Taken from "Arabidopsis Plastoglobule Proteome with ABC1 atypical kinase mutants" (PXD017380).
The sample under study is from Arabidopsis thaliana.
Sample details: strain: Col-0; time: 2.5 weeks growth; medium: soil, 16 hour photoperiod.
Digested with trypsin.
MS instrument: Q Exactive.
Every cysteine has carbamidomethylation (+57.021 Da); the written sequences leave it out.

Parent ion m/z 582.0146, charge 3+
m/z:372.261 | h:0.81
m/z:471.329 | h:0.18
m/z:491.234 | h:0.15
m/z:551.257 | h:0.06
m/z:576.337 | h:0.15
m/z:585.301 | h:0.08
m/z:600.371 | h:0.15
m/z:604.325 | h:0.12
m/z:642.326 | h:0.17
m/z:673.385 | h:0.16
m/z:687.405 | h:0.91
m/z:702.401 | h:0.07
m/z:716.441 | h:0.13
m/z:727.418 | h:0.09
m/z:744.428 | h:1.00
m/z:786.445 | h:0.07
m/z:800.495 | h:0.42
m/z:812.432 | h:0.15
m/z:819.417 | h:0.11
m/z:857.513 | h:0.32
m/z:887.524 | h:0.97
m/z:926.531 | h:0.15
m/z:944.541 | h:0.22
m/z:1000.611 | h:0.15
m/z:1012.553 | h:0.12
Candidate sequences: {"KIVSSTGALSLSEVPKK": "99%"}
Modifications: none
Precursor mass error: +4.5 ppm
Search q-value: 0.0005
Precursor neutral mass: 1743.022 Da
Order not fixed by the main ion series: K1-V3, S4-G7, P15-K17
Fragment annotation:
m/z 372.261: y3
m/z 471.329: y4
m/z 576.337: parent-NH3 3+
m/z 600.371: y5
m/z 673.385: b7
m/z 687.405: y6
m/z 702.401: y14 2+
m/z 744.428: b8
m/z 800.495: y7
m/z 857.513: b9
m/z 887.524: y8
m/z 926.531: b10-H2O
m/z 944.541: b10
m/z 1000.611: y9